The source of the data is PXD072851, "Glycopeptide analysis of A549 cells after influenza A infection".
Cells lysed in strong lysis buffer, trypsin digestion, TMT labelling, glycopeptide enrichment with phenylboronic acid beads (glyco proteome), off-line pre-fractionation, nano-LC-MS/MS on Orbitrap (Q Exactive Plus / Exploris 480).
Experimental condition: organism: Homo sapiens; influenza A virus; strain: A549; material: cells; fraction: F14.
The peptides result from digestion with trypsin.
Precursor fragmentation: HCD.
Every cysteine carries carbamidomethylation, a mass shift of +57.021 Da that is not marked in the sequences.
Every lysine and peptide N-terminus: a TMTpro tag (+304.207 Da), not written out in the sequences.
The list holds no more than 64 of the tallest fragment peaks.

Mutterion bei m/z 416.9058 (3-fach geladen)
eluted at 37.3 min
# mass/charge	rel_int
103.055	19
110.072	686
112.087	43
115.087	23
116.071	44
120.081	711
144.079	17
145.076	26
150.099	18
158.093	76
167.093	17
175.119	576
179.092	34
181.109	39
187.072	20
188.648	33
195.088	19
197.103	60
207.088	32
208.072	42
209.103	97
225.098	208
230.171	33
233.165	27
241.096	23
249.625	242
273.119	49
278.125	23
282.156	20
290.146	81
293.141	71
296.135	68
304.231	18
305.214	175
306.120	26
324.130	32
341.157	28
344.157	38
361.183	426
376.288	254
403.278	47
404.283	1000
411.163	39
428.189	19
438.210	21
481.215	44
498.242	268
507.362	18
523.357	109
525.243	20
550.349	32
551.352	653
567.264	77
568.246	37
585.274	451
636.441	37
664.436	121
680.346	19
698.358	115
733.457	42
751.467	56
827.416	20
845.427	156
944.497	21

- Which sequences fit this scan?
  VFLSHADR [near certain, 99%]

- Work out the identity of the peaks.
  imm. H (110.07), imm. R-NH3 (112.09), imm. F (120.08), y1-NH3 (158.09), y1 (175.12), internal HA-CO (181.11), internal AD (187.07), internal SH-CO (197.10), internal SH-H2O (207.09), internal HA (209.10), internal SH (225.10), y4 2+ (249.63), y2-NH3 (273.12), internal SHA-H2O (278.13), y2 (290.15), y5 2+ (293.14), internal SHA (296.14), intact tag (305.21), internal HAD (324.13), y3-NH3 (344.16), y3 (361.18), a1 (376.29), b1 (404.28), internal SHAD (411.16), y4-NH3 (481.22), y4 (498.24), a2 (523.36), b2 (551.35), y5-H2O (567.26), y5-NH3 (568.25), y5 (585.27), a3 (636.44), b3 (664.44), y6-H2O (680.35), y6 (698.36), b4-H2O (733.46), b4 (751.47), y7-H2O (827.42), y7 (845.43)

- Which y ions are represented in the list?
  y1, y2, y3, y4, y5, y6 and y7.